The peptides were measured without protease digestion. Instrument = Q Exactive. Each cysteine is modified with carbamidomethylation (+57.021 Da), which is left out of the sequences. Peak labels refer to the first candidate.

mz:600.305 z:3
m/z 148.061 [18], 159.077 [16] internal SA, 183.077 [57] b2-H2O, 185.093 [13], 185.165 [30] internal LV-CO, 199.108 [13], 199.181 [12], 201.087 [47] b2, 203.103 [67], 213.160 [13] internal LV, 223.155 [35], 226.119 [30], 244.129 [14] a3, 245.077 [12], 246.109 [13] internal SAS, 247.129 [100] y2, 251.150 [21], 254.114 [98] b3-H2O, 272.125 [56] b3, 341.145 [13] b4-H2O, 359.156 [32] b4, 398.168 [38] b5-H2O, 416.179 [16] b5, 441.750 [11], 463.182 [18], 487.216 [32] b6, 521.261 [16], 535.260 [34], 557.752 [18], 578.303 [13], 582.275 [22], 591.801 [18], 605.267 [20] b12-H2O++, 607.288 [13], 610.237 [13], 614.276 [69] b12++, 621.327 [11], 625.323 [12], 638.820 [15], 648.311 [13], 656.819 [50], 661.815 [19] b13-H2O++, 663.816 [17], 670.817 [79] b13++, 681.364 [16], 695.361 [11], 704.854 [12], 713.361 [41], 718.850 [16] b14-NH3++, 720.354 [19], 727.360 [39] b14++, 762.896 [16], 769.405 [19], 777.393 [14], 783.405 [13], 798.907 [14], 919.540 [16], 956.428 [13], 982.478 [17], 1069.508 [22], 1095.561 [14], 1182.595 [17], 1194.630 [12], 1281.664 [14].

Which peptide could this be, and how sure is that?
(+42.01)-ASASGAM(+15.99)AKHEQILVLD, probability 0.99

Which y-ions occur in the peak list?
y2.